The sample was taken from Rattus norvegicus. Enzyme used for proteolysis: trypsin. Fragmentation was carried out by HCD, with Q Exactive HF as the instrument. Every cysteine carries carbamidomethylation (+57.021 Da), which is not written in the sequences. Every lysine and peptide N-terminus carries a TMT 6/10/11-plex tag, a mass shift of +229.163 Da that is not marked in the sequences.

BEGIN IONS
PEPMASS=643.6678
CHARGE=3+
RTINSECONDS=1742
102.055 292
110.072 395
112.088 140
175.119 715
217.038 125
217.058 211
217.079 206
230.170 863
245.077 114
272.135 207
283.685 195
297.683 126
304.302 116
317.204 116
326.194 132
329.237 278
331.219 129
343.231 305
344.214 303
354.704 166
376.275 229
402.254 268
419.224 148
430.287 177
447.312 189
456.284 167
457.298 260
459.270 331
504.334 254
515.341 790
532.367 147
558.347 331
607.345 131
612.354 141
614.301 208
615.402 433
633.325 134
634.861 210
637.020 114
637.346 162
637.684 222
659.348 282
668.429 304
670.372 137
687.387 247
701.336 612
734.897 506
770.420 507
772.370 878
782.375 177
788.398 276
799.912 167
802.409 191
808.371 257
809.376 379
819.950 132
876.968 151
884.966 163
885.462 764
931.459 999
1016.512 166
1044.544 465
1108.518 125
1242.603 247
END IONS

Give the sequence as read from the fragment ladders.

Precursor m/z 643.6678 at 3+ works out to 1927.982 Da neutral mass.

y series (read from the C-terminus; start 19.018, water plus a proton):
y1 175.119: +156.101 = R
y 614.301: +439.182 = an unresolved gap
y 701.336: +87.035 = S
y 772.370: +71.034 = A
y 885.462: +113.092 = L/I
y 1242.603: +357.141 = an unresolved gap
From: last y ion; to: whole peptide (MH+); difference: 686.39 = an unresolved gap

We read the b series from the N-terminus, starting from a proton (1.007):
b1 317.204: +316.197 = S with the terminal +229.16
b2 430.287: +113.083 = L/I
b3 558.347: +128.060 = Q
b4 687.387: +129.040 = E
b6 931.459: +244.072 = a gap that could be D + E, or M(+15.99) + P
b7 1044.544: +113.085 = L/I

Together the steps give SLQE[244.072]LLAS[439.182]R, with each open stretch written as its mass. L stands for leucine or isoleucine, which have the same mass.

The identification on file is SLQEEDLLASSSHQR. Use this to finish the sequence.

244.072 = ED (calculated 244.070)
439.182 = SSHQ (calculated 439.182)
Whole peptide: calculated 1927.980 Da, measured 1927.982.

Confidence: confident, 99%
Fragment ions:
931.459  b6
772.370  y7
230.170  tag ion
885.462  y8
175.119  y1
701.336  y6
1044.544  b7
110.072  immonium H
558.347  b3
102.055  immonium E
687.387  b4
1242.603  y11
614.301  y5
430.287  b2
112.088  immonium R-NH3
317.204  b1